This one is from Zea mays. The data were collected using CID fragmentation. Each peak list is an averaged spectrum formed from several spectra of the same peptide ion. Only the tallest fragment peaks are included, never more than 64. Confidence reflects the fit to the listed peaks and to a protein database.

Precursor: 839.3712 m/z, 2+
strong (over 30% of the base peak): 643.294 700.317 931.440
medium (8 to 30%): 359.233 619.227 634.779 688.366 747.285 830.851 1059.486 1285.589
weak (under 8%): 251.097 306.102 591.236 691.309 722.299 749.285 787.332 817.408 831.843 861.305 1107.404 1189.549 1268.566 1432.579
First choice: DYNPEQNEDN[Deamidated]VLAR
Posterior probability: 0.99
Also possible: none in contention
PTMs: deamidation on N10
Monoisotopic mass: 1676.7278 Da
Protein: Photosystem I P700 chlorophyll a apoprotein A2 (psaB, P04967)
Position in protein: 398-411
Order taken from the database: D1-Y2, P4-E5, D9-V11, A13-R14
Fragment matches: a2 = 251.097; y3 = 359.233; a5 = 591.236; b5 = 619.227; y11-NH3++ = 634.779; y11++ = 643.294; y6 = 688.366; y12-H2O++ = 691.309; y12++ = 700.317; b6 = 747.285; y7 = 817.408; p-NH3++ = 830.851; b7 = 861.305; y8 = 931.440; y9 = 1059.486; y11-NH3 = 1268.566; y11 = 1285.589; b12 = 1432.579